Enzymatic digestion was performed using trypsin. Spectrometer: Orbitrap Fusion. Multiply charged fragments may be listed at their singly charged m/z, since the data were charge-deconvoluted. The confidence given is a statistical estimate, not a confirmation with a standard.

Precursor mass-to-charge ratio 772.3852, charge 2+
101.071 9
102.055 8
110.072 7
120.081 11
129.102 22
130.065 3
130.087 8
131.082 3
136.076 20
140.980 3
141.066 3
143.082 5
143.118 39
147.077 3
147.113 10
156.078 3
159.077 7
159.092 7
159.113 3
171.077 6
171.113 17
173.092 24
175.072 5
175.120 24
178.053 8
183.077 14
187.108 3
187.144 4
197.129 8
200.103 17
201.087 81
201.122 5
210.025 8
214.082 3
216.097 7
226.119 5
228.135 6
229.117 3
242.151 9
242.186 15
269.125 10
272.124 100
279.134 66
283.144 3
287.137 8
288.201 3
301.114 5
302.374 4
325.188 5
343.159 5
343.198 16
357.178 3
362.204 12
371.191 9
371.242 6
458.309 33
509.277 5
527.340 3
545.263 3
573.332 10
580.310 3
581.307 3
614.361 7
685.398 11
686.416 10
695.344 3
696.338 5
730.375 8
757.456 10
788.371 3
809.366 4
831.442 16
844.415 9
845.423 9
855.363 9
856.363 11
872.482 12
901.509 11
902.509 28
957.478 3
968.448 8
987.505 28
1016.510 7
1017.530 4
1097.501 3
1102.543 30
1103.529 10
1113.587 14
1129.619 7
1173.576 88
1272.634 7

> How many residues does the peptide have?
15 residues long.

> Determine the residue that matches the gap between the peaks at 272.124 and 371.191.
The match is valine (V): gap 99.067, residue mass 99.068.

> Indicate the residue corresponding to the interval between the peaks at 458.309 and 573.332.
With a residue mass of 115.027, aspartate (D) matches the gap of 115.023.

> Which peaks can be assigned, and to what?
| m/z | ion |
|---|---|
| 175.120 | y1 +R |
| 288.201 | y2 +I |
| 458.309 | y4 +GL |
| 573.332 | y5 +D |
| 686.416 | y6 +L |
| 757.456 | y7 +A |
| 872.482 | y8 +D |
| 987.505 | y9 +D |
| 1102.543 | y10 +D |
| 1173.576 | y11 +A |
| 1272.634 | y12 +V |
| 201.087 | b2 +AE |
| 272.124 | b3 +A |
| 371.191 | b4 +V |
| 183.077 | b2-H2O |
| 173.092 | a2 |
| 343.198 | a4 |
| 143.118 | internal AV-CO |
| 171.113 | internal AV |
| 201.122 | internal LD-CO |
| 229.117 | internal LD |
| 242.151 | internal AVA |
| 357.178 | internal AVAD |
| 102.055 | Imm-E |

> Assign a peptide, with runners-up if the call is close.
AEAVADDDALDGLIR
Assignment confidence: 0.99
Lower-ranked matches: nothing close

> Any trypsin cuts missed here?
Missed sites: 0.

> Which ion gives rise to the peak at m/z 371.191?
The ion b4 accounts for m/z 371.191: the first 4 residues (AEAV), charge 1+.